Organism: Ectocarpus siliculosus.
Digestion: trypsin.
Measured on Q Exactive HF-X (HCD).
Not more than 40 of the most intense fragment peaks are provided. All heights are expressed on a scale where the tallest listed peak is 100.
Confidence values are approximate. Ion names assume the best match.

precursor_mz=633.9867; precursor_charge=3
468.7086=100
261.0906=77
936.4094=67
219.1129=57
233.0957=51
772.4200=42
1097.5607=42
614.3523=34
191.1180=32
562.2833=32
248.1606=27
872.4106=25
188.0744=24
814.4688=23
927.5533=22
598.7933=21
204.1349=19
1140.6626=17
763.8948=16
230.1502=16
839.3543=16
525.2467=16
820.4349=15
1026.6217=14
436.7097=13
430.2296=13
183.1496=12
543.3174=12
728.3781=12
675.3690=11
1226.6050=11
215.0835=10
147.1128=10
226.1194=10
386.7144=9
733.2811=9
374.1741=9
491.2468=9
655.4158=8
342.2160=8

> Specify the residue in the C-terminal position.
K, that is, lysine.

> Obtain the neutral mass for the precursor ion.
1898.938 Da, i.e. (m/z − 1.00728) × 3.

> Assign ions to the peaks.
147.11 (y1 +K); 248.16 (y2 +T); 491.25 (y4 +QD); 562.28 (y5 +A); 675.37 (y6 +I); 772.42 (y7 +P); 386.71 (y7++); 1097.56 (y10 +PNN); 1226.61 (y11 +E); 728.38 (y13++ +TK); 763.89 (y14++ +A); 820.43 (y15++ +I); 261.09 (b2 +ME); 374.17 (b3 +I); 230.15 (y2-H2O); 233.10 (a2); 430.23 (internal ATKE)

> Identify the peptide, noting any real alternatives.
MEIATKEPNNPIAQDTK
Reliability: firm
Probable co-eluting peptide: KNVITVPIAEGK (2+, m/z 634.88): 204.13 (y2); 342.22 (b3); 614.35 (y6); 655.42 (b6); 814.47 (y8); 927.55 (y9); 1026.62 (y10); 1140.66 (y11)